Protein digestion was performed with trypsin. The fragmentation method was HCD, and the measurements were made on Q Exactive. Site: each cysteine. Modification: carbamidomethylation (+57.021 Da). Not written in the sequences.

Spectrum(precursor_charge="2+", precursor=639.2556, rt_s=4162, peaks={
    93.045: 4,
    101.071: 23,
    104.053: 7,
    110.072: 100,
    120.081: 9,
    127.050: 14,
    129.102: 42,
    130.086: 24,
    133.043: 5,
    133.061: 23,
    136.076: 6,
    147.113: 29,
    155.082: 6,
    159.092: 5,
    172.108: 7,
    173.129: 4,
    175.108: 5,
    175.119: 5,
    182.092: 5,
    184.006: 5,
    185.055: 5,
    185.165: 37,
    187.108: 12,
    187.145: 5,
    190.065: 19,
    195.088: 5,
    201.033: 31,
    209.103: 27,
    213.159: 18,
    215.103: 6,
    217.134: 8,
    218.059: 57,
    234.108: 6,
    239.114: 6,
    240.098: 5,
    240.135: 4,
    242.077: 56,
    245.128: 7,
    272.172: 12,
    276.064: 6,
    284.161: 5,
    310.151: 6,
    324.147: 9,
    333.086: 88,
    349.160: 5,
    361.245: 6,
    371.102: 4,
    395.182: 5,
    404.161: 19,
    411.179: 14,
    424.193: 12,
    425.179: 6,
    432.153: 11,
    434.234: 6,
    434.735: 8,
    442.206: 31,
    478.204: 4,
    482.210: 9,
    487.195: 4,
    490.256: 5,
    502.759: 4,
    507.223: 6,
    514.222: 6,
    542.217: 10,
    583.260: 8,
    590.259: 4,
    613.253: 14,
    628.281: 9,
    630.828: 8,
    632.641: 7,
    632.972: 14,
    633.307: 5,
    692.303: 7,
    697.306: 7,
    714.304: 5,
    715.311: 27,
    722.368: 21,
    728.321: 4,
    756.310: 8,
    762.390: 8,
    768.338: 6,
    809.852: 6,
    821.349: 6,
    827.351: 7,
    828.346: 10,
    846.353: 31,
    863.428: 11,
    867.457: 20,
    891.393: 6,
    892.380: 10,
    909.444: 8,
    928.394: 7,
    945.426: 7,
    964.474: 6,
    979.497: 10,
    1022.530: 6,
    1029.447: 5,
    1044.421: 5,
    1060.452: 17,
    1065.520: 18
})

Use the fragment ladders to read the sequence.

The neutral mass is 1276.497 Da for the 2+ precursor at m/z 639.2556.

The y-ion series, read from the C-terminus, with a start of 19.018 (water plus a proton):
y1 133.061: +114.043 = N
y2 234.108: +101.047 = T
y4 442.206: +208.098 = a mass that would fit A + H
y5 628.281: +186.075 = W
y6 715.311: +87.030 = S
y7 846.353: +131.042 = M
y8 945.426: +99.073 = V
y9 1060.452: +115.026 = D
MH+ minus the last y ion: 217.05 = a mass that would fit C(+57.02) + G

b series, N-terminal residue first, counted from a proton (1.007):
b2 218.059: +217.052 = a mass that would fit C(+57.02) + G
b3 333.086: +115.027 = D
b4 432.153: +99.067 = V
b ion 1044.421: +612.268 = an open gap
End of the b ladder to MH+ - H2O: 215.07 = a mass that would fit N + T, or Q + S

Result: [gap 217.052]DVMSW[gap 208.098]TN, incomplete where a mass is shown.

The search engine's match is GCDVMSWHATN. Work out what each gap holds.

The gap of 217.052 is GC[Carbamidomethyl], calculated 217.052.
The gap of 208.098 is HA, calculated 208.096.
The peptide's calculated mass is 1276.496 Da.

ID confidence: secure
Peaks accounted for: y1 = 133.06, y2 = 234.11, y4 = 442.21, y5 = 628.28, y6 = 715.31, y7 = 846.35, y8 = 945.43, y9 = 1060.45, b2 = 218.06, b3 = 333.09, b4 = 432.15, b8 2+ = 487.20, b9 = 1044.42, y4-H2O = 424.19, y4-NH3 = 425.18, y6-H2O = 697.31, y6-H2O 2+ = 349.16, y7-H2O = 828.35, y8-NH3 = 928.39, a2 = 190.07, a4 = 404.16, internal HAT = 310.15, internal WHA = 395.18, internal SWH = 411.18, internal MSWH = 542.22, immonium M = 104.05, immonium H = 110.07, immonium C(cam) = 133.04, immonium W = 159.09